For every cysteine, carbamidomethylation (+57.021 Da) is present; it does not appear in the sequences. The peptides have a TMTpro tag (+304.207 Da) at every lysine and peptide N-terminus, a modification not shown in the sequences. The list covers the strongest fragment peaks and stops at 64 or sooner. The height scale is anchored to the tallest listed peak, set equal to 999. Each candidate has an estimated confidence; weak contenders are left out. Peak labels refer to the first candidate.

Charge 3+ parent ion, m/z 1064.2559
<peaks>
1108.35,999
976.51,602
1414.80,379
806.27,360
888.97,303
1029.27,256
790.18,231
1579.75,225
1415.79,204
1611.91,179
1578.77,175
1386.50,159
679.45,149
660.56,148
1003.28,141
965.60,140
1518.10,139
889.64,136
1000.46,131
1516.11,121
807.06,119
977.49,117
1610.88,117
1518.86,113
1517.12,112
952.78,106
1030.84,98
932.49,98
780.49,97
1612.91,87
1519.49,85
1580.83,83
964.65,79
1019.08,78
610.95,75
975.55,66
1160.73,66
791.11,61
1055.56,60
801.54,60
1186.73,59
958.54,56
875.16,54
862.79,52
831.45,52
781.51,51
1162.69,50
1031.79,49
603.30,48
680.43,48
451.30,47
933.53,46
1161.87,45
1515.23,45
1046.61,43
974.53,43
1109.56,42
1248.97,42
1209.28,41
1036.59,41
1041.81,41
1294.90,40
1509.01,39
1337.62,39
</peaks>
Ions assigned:
603.30 y5
1414.80 y12
952.78 y14(2+)
1003.28 y15(2+)
1108.35 y17(2+)
1209.28 y19(2+)
1386.50 y23(2+)
976.51 b7
1186.73 b9
888.97 b12(2+)
1019.08 b14(2+)
1294.90 b19(2+)
1509.01 b23(2+)
977.49 b7 13C
1415.79 y12 13C
Assignment: DSGPLSDPITGKPYVPLLEAEEVR (highly likely, 90%)
Modified residues: only the fixed ones | Theoretical neutral mass: 3189.7418 Da | Mass error: +1.3 ppm | Intensity explained: 41% | Organism: Homo sapiens | Observed mass: 3189.746 Da | Order not fixed by the main ion series: S2-L5, S6-D7, P8-I9, G11-K12, P13-Y14, V15-E19, A20-V23

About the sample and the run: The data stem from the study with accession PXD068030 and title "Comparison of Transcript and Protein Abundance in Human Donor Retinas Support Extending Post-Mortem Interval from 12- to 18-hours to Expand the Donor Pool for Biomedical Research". The material is from Homo sapiens. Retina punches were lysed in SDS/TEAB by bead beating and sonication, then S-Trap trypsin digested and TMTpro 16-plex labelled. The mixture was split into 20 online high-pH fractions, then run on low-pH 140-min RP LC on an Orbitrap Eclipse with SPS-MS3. The sample: material: retina (macular punch inferior to fovea); mixed in multiplex: post-mortem interval 12 h and 18 h, 7 donors; fraction: high pH fraction 27% acetonitrile. The digestion used trypsin. The instrument in this experiment was Orbitrap Eclipse; ions were fragmented by CID. Low-resolution MS/MS; allow 0.5 m/z on fragment masses.